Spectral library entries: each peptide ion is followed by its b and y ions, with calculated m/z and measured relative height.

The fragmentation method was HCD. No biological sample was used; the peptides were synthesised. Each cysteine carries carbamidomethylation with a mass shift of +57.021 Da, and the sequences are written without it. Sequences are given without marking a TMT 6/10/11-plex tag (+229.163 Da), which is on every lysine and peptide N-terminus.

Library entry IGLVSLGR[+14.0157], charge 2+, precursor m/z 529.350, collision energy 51
189.135	100 y1+
246.156	20 y2+
343.254	24 b1+
359.240	8 y3+
400.276	72 b2+
446.272	8 y4+
513.360	87 b3+
545.341	7 y5+
612.428	35 b4+
658.425	2 y6+
699.460	14 b5+
715.446	11 y7+

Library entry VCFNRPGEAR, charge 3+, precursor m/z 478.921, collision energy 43
175.119	66 y1+
246.156	100 y2+
265.140	10 y5++
329.239	42 b1+
343.191	3 y6++
375.199	4 y3+
400.212	2 y7++
432.220	21 y4+
453.745	10 b5++
473.746	3 y8++
489.269	48 b2+
529.273	70 y5+
530.782	6 b7++
553.762	7 y9++
595.303	14 b8++
630.821	3 b9++
636.338	8 b3+
750.381	9 b4+
1106.516	1 y9+

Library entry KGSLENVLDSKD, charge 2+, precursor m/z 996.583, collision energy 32
491.303	11 y2+
544.329	4 b6++
578.335	100 y3+
587.428	34 b1+
593.863	5 b7++
644.450	6 b2+
650.405	2 b8++
693.362	16 y4+
707.919	8 b9++
731.482	6 b3+
806.446	15 y5+
844.566	7 b4+
905.514	5 y6+
930.064	17 b11++
973.608	13 b5+
1019.557	10 y7+
1087.651	10 b6+
1148.600	4 y8+
1186.720	9 b7+
1261.684	3 y9+
1299.804	6 b8+
1348.716	2 y10+
1405.737	8 y11+
1414.831	28 b9+
1501.863	2 b10+

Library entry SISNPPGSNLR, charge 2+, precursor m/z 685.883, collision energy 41
175.119	49 y1+
288.203	16 y2+
317.202	68 b1+
322.180	2 y6++
370.706	2 y7++
402.246	3 y3+
430.286	31 b2+
517.318	44 b3+
546.299	5 y5+
631.361	100 b4+
643.352	19 y6+
728.414	8 b5+
740.405	76 y7+
854.448	14 y8+
882.488	3 b7+
941.480	31 y9+
969.520	3 b8+
1054.564	14 y10+
1083.563	4 b9+

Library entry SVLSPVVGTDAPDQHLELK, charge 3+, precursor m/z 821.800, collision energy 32
317.202	8 b1+
376.276	40 y1+
416.271	18 b2+
434.776	34 y5++
489.360	39 y2+
498.806	18 y6++
529.355	29 b3+
556.319	6 y7++
604.845	86 y8++
616.387	54 b4+
618.402	72 y3+
640.364	100 y9++
697.878	7 y10++
713.440	2 b5+
731.486	62 y4+
748.401	5 y11++
776.912	13 y12++
812.508	56 b6+
826.446	9 y13++
866.957	23 b15++
868.545	26 y5+
911.576	26 b7+
923.499	10 b16++
924.507	11 y15++
968.023	4 y16++
968.598	8 b8+
988.020	10 b17++
996.604	5 y6+
1024.565	2 y17++
1044.562	3 b18++
1069.646	4 b9+
1111.631	6 y7+
1184.672	33 b10+
1208.684	21 y8+
1255.710	21 b11+
1279.721	3 y9+
1394.748	3 y10+
1467.789	6 b13+
1552.817	2 y12+
1595.848	2 b14+

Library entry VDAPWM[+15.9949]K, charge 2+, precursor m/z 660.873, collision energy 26
329.239	28 b1+
376.276	16 y1+
403.725	3 y4++
444.266	100 b2+
515.303	47 b3+
523.311	4 y2+
612.355	2 b4+
709.390	3 y3+
798.435	5 b5+
806.443	32 y4+
877.480	49 y5+
945.470	5 b6+
992.507	21 y6+

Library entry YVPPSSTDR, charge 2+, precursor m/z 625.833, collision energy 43
175.119	63 y1+
290.146	3 y2+
331.659	2 y6++
380.185	2 y7++
391.194	3 y3+
393.234	100 b1+
478.226	4 y4+
492.302	66 b2+
565.258	4 y5+
589.355	1 b3+
662.310	11 y6+
759.363	44 y7+
773.440	3 b5+
858.432	10 y8+

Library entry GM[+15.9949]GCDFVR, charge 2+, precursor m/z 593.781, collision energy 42
175.119	100 y1+
274.187	8 y2+
287.192	14 b1+
421.256	89 y3+
434.227	2 b2+
491.249	3 b3+
536.283	7 y4+
651.279	1 b4+
696.313	3 y5+
753.335	23 y6+
766.306	10 b5+
913.375	2 b6+